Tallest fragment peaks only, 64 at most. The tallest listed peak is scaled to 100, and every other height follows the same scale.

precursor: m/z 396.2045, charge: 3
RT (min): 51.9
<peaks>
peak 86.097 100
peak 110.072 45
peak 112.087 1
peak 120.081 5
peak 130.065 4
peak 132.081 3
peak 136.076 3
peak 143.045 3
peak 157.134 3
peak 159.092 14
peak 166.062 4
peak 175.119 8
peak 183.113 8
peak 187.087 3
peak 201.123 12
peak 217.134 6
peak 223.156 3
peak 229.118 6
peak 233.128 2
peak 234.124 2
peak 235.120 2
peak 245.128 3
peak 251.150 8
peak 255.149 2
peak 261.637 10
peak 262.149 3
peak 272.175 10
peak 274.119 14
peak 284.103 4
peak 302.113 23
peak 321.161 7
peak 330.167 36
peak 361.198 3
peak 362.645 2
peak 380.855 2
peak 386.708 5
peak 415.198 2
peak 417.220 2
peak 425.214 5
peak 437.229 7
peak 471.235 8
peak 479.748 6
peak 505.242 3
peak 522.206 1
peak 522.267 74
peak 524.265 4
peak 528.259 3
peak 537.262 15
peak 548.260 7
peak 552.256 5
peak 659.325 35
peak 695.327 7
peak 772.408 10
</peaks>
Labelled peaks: 175.12 y1 +R, 262.15 y2 +S, 425.21 y3 +Y, 522.27 y4 +P, 261.64 y4 2+, 659.33 y5 +H, 330.17 y5 2+, 772.41 y6 +I, 386.71 y6 2+, 479.75 y7 2+ +W, 537.26 y8 2+ +D, 229.12 b2 +LD, 415.20 b3 +W, 505.24 y4-NH3, 321.16 y5-H2O 2+, 471.24 y7-NH3 2+, 528.26 y8-H2O 2+, 201.12 a2, 223.16 internal IH-CO, 235.12 internal HP, 251.15 internal IH, 274.12 internal DW-CO, 302.11 internal DW, 437.23 internal WIH, 552.26 internal DWIH, 86.10 Imm-L/I, 110.07 Imm-H, 112.09 Imm-R-NH3, 136.08 Imm-Y, 159.09 Imm-W
ID: LDWIHPYSR (confidence 99%)
Elemental formula: C56H79N15O14
Monoisotopic mass: 1185.5931 Da
Mass error: -1.2 ppm
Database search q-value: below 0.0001
Source protein: Acetyl-coenzyme A synthetase (acsA, A1BAR9)
Precursor neutral mass: 1185.592 Da
Order not fixed by the main ion series: none

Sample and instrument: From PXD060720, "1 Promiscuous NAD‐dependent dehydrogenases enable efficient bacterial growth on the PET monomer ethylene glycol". Derived from Paracoccus denitrificans SD1. Experimental condition: material: cells. Protease for the digest: trypsin. The instrument in this experiment was Orbitrap Exploris 480; ions were fragmented by HCD.